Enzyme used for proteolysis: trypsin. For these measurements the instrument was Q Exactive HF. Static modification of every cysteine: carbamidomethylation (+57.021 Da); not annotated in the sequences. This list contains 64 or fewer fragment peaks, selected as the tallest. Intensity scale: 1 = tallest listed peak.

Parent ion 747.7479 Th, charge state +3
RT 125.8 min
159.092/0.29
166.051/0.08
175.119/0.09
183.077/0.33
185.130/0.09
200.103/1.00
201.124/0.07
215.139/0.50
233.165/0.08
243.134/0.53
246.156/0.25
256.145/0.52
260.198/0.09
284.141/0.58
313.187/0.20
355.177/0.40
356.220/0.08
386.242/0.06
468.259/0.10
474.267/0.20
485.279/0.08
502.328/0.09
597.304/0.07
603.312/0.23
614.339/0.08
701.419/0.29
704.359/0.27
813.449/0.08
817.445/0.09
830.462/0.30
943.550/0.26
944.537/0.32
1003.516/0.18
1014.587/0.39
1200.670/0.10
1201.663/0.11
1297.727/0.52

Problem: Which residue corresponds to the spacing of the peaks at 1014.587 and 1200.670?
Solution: The gap equals 186.083 and corresponds to tryptophan (W), which has a residue mass of 186.079.

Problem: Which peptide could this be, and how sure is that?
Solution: AQLFASGVGLPWALEAQELLK
Probability: 99%

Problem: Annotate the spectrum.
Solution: 200.103 = b2; 284.141 = int PW; 243.134 = int LE; 1297.727 = y11; 256.145 = int PW-CO; 215.139 = int LE-CO; 355.177 = int PWA; 1014.587 = y9; 183.077 = b2-NH3; 944.537 = b10; 830.462 = y7; 159.092 = imm W; 701.419 = y6; 943.550 = y8; 313.187 = b3; 1201.663 = y10 isotope; 1200.670 = y10; 468.259 = int LPWA; 260.198 = y2; 502.328 = y4; 185.130 = int AL; 813.449 = y7-NH3; 356.220 = int ELL; 597.304 = int PWALE

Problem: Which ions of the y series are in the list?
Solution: y2, y4, y6, y7, y8, y9, y10 and y11.